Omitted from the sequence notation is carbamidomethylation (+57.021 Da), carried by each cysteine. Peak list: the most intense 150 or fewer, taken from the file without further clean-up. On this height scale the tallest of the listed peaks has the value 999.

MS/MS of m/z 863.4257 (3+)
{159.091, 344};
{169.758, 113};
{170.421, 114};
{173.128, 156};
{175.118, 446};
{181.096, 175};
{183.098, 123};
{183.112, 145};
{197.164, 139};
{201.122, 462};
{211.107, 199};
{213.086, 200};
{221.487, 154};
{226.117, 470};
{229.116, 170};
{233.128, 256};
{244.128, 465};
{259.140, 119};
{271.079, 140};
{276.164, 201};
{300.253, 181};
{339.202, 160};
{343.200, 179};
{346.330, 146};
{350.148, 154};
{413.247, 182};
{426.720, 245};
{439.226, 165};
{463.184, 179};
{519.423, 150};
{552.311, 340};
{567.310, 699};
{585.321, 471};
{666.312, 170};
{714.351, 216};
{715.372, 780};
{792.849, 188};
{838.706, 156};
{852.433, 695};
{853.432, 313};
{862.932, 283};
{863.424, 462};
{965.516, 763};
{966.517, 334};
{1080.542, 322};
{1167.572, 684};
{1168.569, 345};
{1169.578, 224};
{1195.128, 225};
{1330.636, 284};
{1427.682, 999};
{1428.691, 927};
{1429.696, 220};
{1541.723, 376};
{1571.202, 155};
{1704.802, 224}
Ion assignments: 159.09 imm. W | 175.12 y1 | 201.12 a2 | 211.11 b2-18 | 229.12 b2 | 244.13 int. DK | 259.14 y2-17 | 276.16 y2 | 350.15 int. WY | 426.72 y6^2 | 439.23 y3 | 552.31 y4 | 567.31 b5-18 | 585.32 b5 | 714.35 y11^2 | 715.37 y5 | 852.43 y6 | 853.43 y6 M+1 | 863.42 precursor^3 | 965.52 y7 | 966.52 y7 M+1 | 1080.54 y8 | 1167.57 y9 | 1168.57 y9 M+1 | 1169.58 y9 M+2 | 1330.64 y10 | 1427.68 y11 | 1428.69 y11 M+1 | 1429.70 y11 M+2 | 1541.72 y12 | 1704.80 y13
Sequences that fit:
* EVDKLIWYNPYSDLHYLYTR (0.99)
Chemical formula: C123H174N28O34; Theoretical neutral mass: 2587.2747 Da; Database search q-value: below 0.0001; Protein: Alpha-2-macroglobulin domain protein (Fjoh_0415, A5FMW7); Position in protein: 1703-1722; Residues the ladder does not order: E1-V2, D3-L5, I6-W7

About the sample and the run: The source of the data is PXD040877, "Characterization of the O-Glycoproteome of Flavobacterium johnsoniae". Organism of origin: Flavobacterium johnsoniae UW101. The sample was digested using trypsin. MS/MS acquired on Orbitrap Fusion Lumos.